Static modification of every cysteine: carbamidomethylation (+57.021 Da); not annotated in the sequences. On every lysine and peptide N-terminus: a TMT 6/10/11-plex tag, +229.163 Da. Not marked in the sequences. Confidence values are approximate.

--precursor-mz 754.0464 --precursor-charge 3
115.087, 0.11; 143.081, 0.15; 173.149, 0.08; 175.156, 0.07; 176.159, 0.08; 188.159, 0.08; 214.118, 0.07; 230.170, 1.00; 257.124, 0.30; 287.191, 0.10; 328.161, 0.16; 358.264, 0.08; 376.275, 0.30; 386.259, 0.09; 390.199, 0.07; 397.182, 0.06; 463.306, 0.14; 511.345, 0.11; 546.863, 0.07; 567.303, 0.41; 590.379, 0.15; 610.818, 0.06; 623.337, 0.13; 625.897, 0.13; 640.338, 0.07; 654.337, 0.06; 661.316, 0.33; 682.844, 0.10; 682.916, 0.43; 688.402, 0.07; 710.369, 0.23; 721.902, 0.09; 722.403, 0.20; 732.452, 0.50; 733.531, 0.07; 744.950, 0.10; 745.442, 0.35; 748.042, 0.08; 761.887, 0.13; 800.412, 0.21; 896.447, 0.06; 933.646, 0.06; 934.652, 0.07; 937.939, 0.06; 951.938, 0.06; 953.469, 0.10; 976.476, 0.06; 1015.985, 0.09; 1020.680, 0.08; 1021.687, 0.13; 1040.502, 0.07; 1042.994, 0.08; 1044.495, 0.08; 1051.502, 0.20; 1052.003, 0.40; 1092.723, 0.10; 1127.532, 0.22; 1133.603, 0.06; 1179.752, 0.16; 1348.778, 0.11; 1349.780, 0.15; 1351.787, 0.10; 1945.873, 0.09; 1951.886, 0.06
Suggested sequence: GVCDKDSSGWSCSK (99%)
Modifications: only the fixed ones
Elemental formula: C86[13C]12H157N22[15N]3O31S2
Calculated monoisotopic mass: 2259.1232 Da
Bonds covered: 11 of 13
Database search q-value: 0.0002
Protein's organism: Mus musculus
Precursor neutral mass: 2259.117 Da
Stretches of unproven order: C3-D4, K5-D6
Identified fragments: y(1) (376.275); y(2) (463.306); y(3) (623.337); y(4) (710.369); y(5) (896.447); y(6) (953.469); y(7) (1040.502); y(8) (1127.532); y(10)(2+) (800.412); y(12)(2+) (937.939); b(1) (287.191); b(2) (386.259); b(4) (661.316); b(6) (1133.603); b(6)(2+) (567.303); b(7)(2+) (610.818); b(8)(2+) (654.337); b(9)(2+) (682.844); a(2) (358.264); parent-18(3+) (748.042); tag ion (230.170)

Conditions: Taxon: Mus musculus. Recorded for this sample: material: primary lung fibroblasts; tmt channels: control, hypoosmotic, hyperosmotic, low temperature, high temperature (duplicates) mixed in one run. Peptides were produced with trypsin as the protease. Spectra were recorded on Q Exactive using HCD fragmentation.